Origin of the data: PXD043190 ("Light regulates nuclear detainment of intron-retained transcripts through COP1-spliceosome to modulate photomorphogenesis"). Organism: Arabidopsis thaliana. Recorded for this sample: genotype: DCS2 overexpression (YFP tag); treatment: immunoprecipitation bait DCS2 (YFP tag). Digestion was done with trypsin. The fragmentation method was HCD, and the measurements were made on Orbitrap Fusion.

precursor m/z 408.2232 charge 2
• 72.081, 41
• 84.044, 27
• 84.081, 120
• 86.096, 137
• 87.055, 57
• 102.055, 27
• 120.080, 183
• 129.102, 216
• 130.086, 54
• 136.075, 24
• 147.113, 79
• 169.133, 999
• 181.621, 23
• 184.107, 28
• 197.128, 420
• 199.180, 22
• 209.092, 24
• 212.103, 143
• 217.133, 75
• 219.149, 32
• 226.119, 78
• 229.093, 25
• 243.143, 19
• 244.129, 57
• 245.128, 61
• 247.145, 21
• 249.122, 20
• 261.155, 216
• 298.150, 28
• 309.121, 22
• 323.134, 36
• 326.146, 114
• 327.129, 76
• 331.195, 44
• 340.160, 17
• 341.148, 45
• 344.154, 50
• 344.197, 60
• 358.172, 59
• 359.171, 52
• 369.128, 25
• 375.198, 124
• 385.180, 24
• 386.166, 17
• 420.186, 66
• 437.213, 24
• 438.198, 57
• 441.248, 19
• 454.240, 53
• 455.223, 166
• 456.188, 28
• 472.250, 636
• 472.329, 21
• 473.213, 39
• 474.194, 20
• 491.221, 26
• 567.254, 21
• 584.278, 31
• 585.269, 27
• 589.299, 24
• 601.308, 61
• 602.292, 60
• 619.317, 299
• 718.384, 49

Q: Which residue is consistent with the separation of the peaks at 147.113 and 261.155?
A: gap=114.042; residue=asparagine (N); residue mass=114.043

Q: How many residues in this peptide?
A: Peptide length = 7 residues.

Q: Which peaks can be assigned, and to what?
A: {"y1": 147.113, "y2": 261.155, "y3": 375.198, "y4": 472.250, "y5": 619.317, "y6": 718.384, "b2": 197.128, "b3": 344.197, "b4": 441.248, "y1-H2O": 129.102, "y1-NH3": 130.086, "y2-H2O": 243.143, "y2-NH3": 244.129, "y3-NH3": 358.172, "y4-H2O": 454.240, "y4-NH3": 455.223, "y5-NH3": 602.292, "a2": 169.133, "int PN-CO": 184.107, "int PN": 212.103, "int FP-CO": 217.133, "int VF-CO": 219.149, "int NN": 229.093, "int FP": 245.128, "int VF": 247.145, "int PNN": 326.146, "int FPN": 359.171, "int FPNN": 473.213, "immonium V": 72.081, "immonium K-NH3": 84.081, "immonium N": 87.055, "immonium F": 120.080}

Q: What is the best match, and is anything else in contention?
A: PVFPNNK
ID confidence: confident

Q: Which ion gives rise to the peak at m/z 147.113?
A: The ion at m/z 147.113 is y1, corresponding to the last residue (K), charge 1+.